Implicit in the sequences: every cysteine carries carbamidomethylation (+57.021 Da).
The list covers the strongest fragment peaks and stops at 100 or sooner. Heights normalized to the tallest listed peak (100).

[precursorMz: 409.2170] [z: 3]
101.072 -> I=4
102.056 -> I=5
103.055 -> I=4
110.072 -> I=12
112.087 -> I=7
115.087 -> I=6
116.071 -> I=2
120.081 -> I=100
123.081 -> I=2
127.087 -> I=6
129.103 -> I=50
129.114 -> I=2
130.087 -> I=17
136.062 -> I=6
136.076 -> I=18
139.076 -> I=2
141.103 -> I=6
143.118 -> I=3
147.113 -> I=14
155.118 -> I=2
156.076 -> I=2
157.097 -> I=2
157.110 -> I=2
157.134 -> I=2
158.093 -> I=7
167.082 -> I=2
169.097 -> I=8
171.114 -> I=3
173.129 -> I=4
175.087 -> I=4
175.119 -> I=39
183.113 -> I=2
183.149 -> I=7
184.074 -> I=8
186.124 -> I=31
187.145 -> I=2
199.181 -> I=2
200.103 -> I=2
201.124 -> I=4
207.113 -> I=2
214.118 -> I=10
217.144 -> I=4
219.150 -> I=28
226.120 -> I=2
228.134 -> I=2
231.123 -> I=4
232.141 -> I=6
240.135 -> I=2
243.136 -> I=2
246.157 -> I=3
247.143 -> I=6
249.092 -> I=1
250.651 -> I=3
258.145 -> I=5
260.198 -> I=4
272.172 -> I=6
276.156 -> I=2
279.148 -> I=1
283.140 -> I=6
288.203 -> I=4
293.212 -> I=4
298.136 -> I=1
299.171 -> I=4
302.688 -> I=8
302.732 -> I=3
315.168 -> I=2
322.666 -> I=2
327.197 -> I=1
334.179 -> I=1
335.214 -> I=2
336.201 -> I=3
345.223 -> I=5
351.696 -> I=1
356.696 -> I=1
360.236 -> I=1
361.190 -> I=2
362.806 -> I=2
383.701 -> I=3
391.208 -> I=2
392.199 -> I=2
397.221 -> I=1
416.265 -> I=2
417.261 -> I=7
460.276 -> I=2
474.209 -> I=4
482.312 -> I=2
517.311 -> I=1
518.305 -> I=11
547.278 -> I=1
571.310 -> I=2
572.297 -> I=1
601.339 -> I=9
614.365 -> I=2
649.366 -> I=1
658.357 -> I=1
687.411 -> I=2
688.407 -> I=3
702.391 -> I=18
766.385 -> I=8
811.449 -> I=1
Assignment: FVNVTM(ox)TGGKR [near certain]
Mods: oxidation on M6; Formula: C52H88N16O16S; Calculated mass: 1224.6285 Da; Mass error: +0.6 ppm; Intensity explained: 40%; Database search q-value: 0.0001; Source protein: 40S ribosomal protein S30 (NCU09089, V5INR8); Species: Neurospora crassa; Precursor neutral mass: 1224.629 Da; Order not fixed by the main ion series: F1-V2, T5-M6, G9-K10
Matched peaks:
Imm-R-17: 112.087
Imm-F: 120.081
Imm-R: 129.114
y(1)-18: 157.110
y(1)-17: 158.093
y(1): 175.119
a(2): 219.150
b(2): 247.143
y(5)-18^2+: 250.651
NVT internal: 315.168
y(7)-64^2+: 351.696
y(3): 360.236
b(3): 361.190
y(7)^2+: 383.701
y(4): 417.261
y(5): 518.305
y(6)-64: 601.339
y(7)-64: 702.391
y(7): 766.385

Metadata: The origin of the sample is Neurospora crassa. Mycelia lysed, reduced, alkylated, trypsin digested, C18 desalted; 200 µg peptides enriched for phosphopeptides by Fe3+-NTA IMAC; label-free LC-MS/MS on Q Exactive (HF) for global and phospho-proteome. Sample details: strain: FGSC 2489; genotype: wild type; medium: Vogel's salts, pre-grown on 2% sucrose; treatment: glucomannodextrins; dose: 2 mM; time: 2 minute; extract: IMAC phosphopeptide enrichment. Proteolytic enzyme: trypsin.